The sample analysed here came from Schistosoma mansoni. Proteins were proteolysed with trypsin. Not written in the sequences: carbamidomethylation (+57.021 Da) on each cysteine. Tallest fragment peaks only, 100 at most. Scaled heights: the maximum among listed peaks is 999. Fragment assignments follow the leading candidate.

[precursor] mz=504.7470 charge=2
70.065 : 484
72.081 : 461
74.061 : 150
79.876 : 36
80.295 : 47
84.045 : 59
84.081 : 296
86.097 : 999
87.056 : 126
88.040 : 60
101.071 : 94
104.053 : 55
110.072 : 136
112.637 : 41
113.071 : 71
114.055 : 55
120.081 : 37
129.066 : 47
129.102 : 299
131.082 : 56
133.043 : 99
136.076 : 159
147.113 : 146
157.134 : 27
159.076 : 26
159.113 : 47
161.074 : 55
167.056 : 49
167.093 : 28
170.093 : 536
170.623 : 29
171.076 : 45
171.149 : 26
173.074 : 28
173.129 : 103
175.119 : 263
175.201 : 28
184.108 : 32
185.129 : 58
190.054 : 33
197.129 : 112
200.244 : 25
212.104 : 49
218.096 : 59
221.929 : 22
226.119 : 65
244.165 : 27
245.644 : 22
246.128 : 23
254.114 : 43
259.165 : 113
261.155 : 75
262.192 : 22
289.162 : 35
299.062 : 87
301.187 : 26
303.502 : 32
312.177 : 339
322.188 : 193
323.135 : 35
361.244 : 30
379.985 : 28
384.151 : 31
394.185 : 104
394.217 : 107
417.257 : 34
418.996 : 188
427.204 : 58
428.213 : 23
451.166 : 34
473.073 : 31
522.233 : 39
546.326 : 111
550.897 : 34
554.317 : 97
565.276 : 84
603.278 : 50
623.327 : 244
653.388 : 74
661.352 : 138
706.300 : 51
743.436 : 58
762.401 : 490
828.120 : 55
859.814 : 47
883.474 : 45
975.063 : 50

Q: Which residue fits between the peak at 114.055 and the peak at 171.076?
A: The peaks are 57.021 apart, matching glycine (G) with residue mass 57.021.

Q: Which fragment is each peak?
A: 175.119 [y1 +R], 312.177 [y2 +H], 427.204 [y3 +D], 623.327 [y5 +PV], 114.055 [b1 +[Acetyl]-A], 171.076 [b2 +G], 254.114 [b3-H2O], 70.065 [immonium P], 72.081 [immonium V], 74.061 [immonium T], 87.056 [immonium N], 88.040 [immonium D], 110.072 [immonium H]

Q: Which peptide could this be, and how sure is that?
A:
1. [Acetyl]-AGTNPVDHR: near certain, 98%

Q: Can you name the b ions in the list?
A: b1 and b2.

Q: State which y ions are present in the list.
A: y1, y2, y3 and y5.

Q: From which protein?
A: Zinc finger protein, putative (G4M0Z5), residues 2 to 10.

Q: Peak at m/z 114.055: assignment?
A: Assignment for m/z 114.055: b1, i.e. the first residue (A), charge 1+.